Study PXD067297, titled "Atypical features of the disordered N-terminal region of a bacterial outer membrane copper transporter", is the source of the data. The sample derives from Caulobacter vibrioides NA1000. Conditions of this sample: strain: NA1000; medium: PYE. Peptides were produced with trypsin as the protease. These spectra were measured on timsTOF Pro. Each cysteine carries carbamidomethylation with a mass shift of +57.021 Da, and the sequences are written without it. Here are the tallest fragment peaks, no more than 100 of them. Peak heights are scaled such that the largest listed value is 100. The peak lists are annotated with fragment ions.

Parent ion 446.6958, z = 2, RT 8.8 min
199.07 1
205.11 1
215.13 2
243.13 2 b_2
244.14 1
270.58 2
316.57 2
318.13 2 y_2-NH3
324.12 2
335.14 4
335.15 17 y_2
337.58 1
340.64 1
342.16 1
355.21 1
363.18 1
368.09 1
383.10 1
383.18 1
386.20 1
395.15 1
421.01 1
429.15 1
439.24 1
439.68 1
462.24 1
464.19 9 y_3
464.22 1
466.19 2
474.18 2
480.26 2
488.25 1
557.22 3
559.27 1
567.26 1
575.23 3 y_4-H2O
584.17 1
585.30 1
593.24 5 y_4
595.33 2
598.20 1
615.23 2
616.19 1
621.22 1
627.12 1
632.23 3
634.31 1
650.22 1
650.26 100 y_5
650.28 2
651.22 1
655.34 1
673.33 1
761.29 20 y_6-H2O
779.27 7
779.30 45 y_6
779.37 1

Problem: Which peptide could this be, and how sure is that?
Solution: LEGEECR [99%]

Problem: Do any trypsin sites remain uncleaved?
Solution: No.

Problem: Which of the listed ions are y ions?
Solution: y2, y3, y4, y5 and y6.

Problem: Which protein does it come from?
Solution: Keratin, type II cytoskeletal 5 (KRT5, P13647, Homo sapiens), residues 474 to 480 (other genes whose proteins hold it: 3).

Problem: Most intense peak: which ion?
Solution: The peak at m/z 650.26 is assigned to y_5, which represents the last 5 residues (GEECR), charge 1+.